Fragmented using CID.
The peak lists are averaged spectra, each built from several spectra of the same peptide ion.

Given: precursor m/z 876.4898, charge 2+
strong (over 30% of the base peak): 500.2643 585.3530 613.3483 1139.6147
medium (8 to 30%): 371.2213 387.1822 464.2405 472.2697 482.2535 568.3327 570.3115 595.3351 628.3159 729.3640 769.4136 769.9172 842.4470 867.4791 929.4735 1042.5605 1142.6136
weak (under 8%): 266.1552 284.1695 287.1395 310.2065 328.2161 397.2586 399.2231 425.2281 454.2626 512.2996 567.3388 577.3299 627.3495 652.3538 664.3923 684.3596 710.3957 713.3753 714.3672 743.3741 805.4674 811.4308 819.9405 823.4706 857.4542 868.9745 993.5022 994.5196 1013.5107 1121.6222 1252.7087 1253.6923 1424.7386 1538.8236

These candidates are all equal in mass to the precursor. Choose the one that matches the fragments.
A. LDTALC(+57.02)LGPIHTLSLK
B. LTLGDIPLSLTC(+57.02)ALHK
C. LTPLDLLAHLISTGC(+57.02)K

Answer: B

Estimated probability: 99%
Annotated peaks: 266.1552 [y2-H2O], 284.1695 [y2], 310.2065 [b3-H2O], 328.2161 [b3], 387.1822 [int(TLGD)], 397.2586 [y3], 399.2231 [int(LGDI)], 472.2697 [a5], 482.2535 [b5-H2O], 500.2643 [b5], 512.2996 [int(PLSLT)], 570.3115 [y10++], 585.3530 [a6], 595.3351 [b6-H2O], 613.3483 [b6], 628.3159 [y5], 684.3596 [y12++], 710.3957 [b7], 729.3640 [y6], 769.4136 [y14++], 769.9172 [y14++ isotope], 805.4674 [b8-H2O], 811.4308 [y15-NH3++], 819.9405 [y15++], 823.4706 [b8], 842.4470 [y7], 867.4791 [prec-H2O++], 929.4735 [y8], 1042.5605 [y9], 1121.6222 [y10-H2O], 1139.6147 [y10], 1252.7087 [y11], 1253.6923 [y11 isotope], 1424.7386 [y13]